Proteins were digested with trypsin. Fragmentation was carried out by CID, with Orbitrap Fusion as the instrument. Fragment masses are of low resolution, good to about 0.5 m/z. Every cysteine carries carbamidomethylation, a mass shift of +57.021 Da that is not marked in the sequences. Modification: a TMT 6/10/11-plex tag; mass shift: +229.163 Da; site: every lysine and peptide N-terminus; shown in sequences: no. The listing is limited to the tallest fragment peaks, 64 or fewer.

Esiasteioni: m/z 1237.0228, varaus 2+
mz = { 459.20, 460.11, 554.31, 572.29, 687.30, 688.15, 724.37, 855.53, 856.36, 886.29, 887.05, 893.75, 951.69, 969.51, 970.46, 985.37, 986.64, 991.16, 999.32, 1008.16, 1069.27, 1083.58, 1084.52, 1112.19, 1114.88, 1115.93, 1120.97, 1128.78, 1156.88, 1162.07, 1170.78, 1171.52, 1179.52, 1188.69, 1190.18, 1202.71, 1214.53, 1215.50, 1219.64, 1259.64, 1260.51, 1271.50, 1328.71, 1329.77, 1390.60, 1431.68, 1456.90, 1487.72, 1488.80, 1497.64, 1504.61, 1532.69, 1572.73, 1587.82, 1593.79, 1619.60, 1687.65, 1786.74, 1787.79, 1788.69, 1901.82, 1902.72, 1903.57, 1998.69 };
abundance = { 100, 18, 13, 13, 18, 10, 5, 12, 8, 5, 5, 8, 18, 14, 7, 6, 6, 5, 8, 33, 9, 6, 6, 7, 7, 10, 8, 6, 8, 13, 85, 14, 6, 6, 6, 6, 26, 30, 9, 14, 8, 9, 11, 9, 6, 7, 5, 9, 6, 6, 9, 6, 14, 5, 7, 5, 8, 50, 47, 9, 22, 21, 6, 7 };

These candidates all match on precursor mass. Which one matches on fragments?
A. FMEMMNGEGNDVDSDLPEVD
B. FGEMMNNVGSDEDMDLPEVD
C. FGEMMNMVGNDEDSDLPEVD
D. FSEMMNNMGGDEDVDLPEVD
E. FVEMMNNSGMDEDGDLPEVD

D: FSEMMNNMGGDEDVDLPEVD. How many b and y ions match? 5 for A, 5 for B, 5 for C, 18 for D and 5 for E.

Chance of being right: 99%
Peaks accounted for:
ion	m/z
y4	459.20
y4 13C	460.11
y5-18	554.31
y5	572.29
y6	687.30
y6 13C	688.15
b4	724.37
b5	855.53
b5 13C	856.36
b6	969.51
b6 13C	970.46
b7	1083.58
b8	1214.53
y12	1259.64
y12 13C	1260.51
b9	1271.50
b10	1328.71
b10 13C	1329.77
y13	1390.60
y14-17	1487.72
y14-17 13C	1488.80
y14	1504.61
b12	1572.73
b13	1687.65
b14	1786.74
b14 13C	1787.79
b15	1901.82
b15 13C	1902.72